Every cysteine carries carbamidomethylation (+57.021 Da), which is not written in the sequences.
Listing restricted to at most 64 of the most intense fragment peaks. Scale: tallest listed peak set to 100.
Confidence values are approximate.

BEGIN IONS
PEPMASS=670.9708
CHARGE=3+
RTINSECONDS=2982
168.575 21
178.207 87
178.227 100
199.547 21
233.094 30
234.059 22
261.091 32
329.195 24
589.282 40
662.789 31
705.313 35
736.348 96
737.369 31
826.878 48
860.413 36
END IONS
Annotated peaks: 736.348 -> y5, 589.282 -> y4, 705.313 -> y11^2, 261.091 -> b2, 233.094 -> a2
Possible peptides:
1. EMVK(+114.04)AEEDTQFNYHR: fairly confident
Mods: a diglycine remnant of ubiquitin on K4 | Formula: C85H127N25O30S | Mass error: +0.2 ppm | Share of listed intensity explained: 36% | Cleavages seen: 4 of 14 | Protein: Structural maintenance of chromosomes protein 1A (SMC1A, Q14683) | Residues: 174-188 | Protein's organism: Homo sapiens | Neutral mass: 2009.891 Da | Order not shown by the fragments: E1-M2, V3-K4, A5-Q10, N12-R15

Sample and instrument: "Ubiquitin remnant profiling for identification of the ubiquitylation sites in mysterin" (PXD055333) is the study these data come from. Sample source (organism): Homo sapiens. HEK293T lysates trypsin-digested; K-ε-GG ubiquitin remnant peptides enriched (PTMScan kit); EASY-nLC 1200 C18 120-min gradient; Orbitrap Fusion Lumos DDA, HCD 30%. The sample: strain: HEK293T; material: cells; extract: K-ε-GG ubiquitin remnant peptide enrichment. Digestion: trypsin. Mass spectrometer Orbitrap Fusion Lumos, fragmentation HCD.